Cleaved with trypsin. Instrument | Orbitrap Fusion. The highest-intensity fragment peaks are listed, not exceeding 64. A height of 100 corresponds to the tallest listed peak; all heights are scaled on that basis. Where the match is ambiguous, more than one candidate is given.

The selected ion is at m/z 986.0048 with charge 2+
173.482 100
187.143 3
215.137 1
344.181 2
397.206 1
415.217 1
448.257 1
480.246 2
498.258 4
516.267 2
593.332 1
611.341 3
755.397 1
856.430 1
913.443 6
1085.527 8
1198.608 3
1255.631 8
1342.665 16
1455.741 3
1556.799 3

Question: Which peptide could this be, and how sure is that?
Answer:
- TLEATISGLTAGEEYIFR: secure, 99%

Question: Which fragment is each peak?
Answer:
- 187.143: a2
- 215.137: b2
- 344.181: b3
- 397.206: b4-H2O
- 415.217: b4
- 498.258: b5-H2O
- 516.267: b5
- 611.341: b6-H2O
- 755.397: b8-H2O
- 856.430: y6
- 913.443: y7
- 1085.527: y9
- 1198.608: y10
- 1255.631: y11
- 1342.665: y12
- 1455.741: y13
- 1556.799: y14